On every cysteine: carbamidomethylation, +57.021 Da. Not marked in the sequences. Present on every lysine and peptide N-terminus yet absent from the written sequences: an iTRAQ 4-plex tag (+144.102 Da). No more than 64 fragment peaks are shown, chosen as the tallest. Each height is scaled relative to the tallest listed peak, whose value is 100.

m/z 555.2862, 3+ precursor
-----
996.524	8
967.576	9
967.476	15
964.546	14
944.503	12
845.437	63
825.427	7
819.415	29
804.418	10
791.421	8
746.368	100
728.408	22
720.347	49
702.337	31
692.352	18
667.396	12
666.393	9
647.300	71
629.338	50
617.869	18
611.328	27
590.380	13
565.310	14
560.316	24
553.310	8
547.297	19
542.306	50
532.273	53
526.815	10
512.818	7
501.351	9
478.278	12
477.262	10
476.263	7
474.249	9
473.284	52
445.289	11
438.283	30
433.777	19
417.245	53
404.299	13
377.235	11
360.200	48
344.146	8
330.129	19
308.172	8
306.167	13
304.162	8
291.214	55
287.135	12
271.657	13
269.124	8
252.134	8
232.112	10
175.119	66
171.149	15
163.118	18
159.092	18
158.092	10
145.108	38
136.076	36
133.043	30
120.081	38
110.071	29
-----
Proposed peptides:
1. SQLSCVVVDDIER, 0.99
Monoisotopic mass: 1662.8369 Da
Error: -0.1 ppm
Bond coverage: 11 of 12
Measured neutral mass: 1662.837 Da
Order not fixed by the main ion series: S1-Q2
Peak assignments:
-----
996.524	8 <unassigned>
967.576	9 <unassigned>
967.476	15 <unassigned>
964.546	14 <unassigned>
944.503	12 <y8>
845.437	63 <y7>
825.427	7 <unassigned>
819.415	29 <b6>
804.418	10 <unassigned>
791.421	8 <a6>
746.368	100 <y6>
728.408	22 <unassigned>
720.347	49 <b5>
702.337	31 <b5-H2O>
692.352	18 <a5>
667.396	12 <unassigned>
666.393	9 <unassigned>
647.300	71 <y5>
629.338	50 <unassigned>
617.869	18 <unassigned>
611.328	27 <unassigned>
590.380	13 <unassigned>
565.310	14 <unassigned>
560.316	24 <b4>
553.310	8 <unassigned>
547.297	19 <unassigned>
542.306	50 <b4-H2O>
532.273	53 <y4>
526.815	10 <unassigned>
512.818	7 <unassigned>
501.351	9 <unassigned>
478.278	12 <unassigned>
477.262	10 <unassigned>
476.263	7 <unassigned>
474.249	9 <unassigned>
473.284	52 <b3>
445.289	11 <a3>
438.283	30 <unassigned>
433.777	19 <unassigned>
417.245	53 <y3>
404.299	13 <unassigned>
377.235	11 <unassigned>
360.200	48 <b2>
344.146	8 <internal-DDI>
330.129	19 <internal-VDD>
308.172	8 <unassigned>
306.167	13 <unassigned>
304.162	8 <y2>
291.214	55 <unassigned>
287.135	12 <y2-NH3>
271.657	13 <unassigned>
269.124	8 <unassigned>
252.134	8 <unassigned>
232.112	10 <unassigned>
175.119	66 <y1>
171.149	15 <unassigned>
163.118	18 <unassigned>
159.092	18 <unassigned>
158.092	10 <y1-NH3>
145.108	38 <tag ion>
136.076	36 <unassigned>
133.043	30 <Imm-C(cam)>
120.081	38 <unassigned>
110.071	29 <unassigned>
-----

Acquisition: organism=Mus musculus. Recorded for this sample: material: sperm; itraq mix: Cmtm4 knockout and wild type. Digestion protease: trypsin. Mass spectrometer used: Q Exactive.